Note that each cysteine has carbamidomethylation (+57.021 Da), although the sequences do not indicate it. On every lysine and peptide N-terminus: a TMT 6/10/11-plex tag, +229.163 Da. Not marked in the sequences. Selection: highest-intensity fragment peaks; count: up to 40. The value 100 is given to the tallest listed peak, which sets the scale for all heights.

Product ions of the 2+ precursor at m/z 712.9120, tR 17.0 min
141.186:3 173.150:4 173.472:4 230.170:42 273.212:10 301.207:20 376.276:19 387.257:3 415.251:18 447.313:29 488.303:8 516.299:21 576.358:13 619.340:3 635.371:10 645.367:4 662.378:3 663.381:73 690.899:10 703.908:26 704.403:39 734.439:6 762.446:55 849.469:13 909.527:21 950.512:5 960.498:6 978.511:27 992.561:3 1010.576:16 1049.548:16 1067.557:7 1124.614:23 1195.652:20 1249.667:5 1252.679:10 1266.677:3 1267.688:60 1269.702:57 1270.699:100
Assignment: ANTFVSEAK [confident]
PTMs: only the fixed ones
Monoisotopic mass: 1423.8077 Da
Precursor error: +1.2 ppm
Matched intensity: 46%
Observed mass: 1423.809 Da
Residues the ladder does not order: F4-S6
Fragment ions: intact tag (230.17); a1 (273.21); b1 (301.21); y1 (376.28); a2 (387.26); b2 (415.25); y2 (447.31); a3 (488.30); b3 (516.30); y3 (576.36); prec-H2O^2 (703.91); prec-NH3^2 (704.40); b6 (849.47); y6 (909.53); a7 (950.51); b7-H2O (960.50); b7 (978.51); y7-H2O (992.56); y7 (1010.58); b8 (1049.55); y8 (1124.61)

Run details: Sample organism: Chlamydomonas reinhardtii. Conditions of this sample: material: extracellular vesicles from culture medium. Protease: trypsin. Fragmentation by HCD; spectra measured on Orbitrap Fusion.